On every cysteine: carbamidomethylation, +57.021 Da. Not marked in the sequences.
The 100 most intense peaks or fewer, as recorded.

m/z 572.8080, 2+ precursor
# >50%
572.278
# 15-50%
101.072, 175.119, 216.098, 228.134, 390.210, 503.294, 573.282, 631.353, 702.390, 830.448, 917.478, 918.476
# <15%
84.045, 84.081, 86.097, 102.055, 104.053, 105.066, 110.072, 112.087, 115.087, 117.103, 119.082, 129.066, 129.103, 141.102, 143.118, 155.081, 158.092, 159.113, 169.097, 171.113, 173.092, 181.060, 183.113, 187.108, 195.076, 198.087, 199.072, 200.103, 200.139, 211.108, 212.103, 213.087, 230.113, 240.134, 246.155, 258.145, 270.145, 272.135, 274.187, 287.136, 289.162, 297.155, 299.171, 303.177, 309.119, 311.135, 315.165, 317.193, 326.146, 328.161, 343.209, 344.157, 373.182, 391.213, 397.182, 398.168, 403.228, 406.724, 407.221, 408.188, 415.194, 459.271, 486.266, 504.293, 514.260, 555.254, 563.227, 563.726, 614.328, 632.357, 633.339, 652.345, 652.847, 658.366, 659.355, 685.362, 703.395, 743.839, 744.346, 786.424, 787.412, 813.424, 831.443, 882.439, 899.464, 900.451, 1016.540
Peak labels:
mz,ion
175.119,y1
246.155,y2
631.353,y6
917.478,y9
1016.540,y10
129.066,b2
228.134,b3
299.171,b4
514.260,b6
899.464,b10
158.092,y1-17
344.157,y3-17
415.194,y4-17
614.328,y6-17
900.451,y9-17
882.439,b10-17
101.072,a2
200.139,a3
486.266,a6
240.134,internal-VAS-18
258.145,internal-VAS
287.136,internal-ASQ
315.165,internal-KAD
84.045,imm. Q-17
84.081,imm. K-17
112.087,imm. R-17
632.357,y6 13C
918.476,y9 13C
Interpretation: GAVASQAKADAR - 0.99
Modifications: none
Error: +1.6 ppm
Matched intensity: 34%
Protein: Serine/threonine-protein kinase pkn6 (pkn6, P54738)
Position in protein: 318-329
Order not shown by the fragments: G1-A2, S5-Q6, A7-D10

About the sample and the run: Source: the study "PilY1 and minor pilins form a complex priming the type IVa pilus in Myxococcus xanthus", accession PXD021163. In terms of species, the sample is from Myxococcus xanthus DK 1622. The sample: strain: DK1622 derivative. Protein cleavage by trypsin. Instrument used: Q Exactive.